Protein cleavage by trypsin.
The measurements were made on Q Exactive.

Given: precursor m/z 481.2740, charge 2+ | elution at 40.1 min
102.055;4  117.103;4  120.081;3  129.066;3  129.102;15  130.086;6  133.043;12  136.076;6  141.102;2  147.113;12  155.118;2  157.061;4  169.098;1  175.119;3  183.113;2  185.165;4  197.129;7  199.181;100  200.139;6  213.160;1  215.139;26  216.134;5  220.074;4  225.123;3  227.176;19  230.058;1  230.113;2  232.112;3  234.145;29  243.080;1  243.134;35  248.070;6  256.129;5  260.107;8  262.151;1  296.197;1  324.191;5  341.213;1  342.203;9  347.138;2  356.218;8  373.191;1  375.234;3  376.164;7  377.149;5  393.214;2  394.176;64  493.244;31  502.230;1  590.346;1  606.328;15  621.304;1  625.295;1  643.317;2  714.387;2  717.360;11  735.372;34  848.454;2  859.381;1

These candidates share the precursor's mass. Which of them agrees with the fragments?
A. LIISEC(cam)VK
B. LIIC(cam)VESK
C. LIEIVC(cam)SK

LIEIVC(cam)SK, choice C. Series b and y, matched ions: 4 for A, 5 for B and 9 for C.

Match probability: 0.99
Matched peaks:
  102.055 imm. E
  129.102 y1-H2O
  130.086 y1-NH3
  133.043 imm. C(cam)
  147.113 y1
  185.165 int(IV-CO)
  199.181 a2
  213.160 int(IV)
  215.139 int(IE-CO)
  216.134 y2-H2O
  220.074 int(C(cam)S-CO)
  225.123 int(IE-H2O)
  227.176 b2
  230.058 int(C(cam)S-H2O)
  232.112 int(VC(cam)-CO)
  234.145 y2
  243.134 int(IE)
  248.070 int(C(cam)S)
  260.107 int(VC(cam))
  324.191 int(EIV-H2O)
  342.203 int(EIV)
  347.138 int(VC(cam)S)
  356.218 b3
  373.191 int(IVC(cam))
  376.164 y3-H2O
  377.149 y3-NH3
  394.176 y3
  493.244 y4
  502.230 int(EIVC(cam))
  606.328 y5
  717.360 y6-H2O
  735.372 y6
  848.454 y7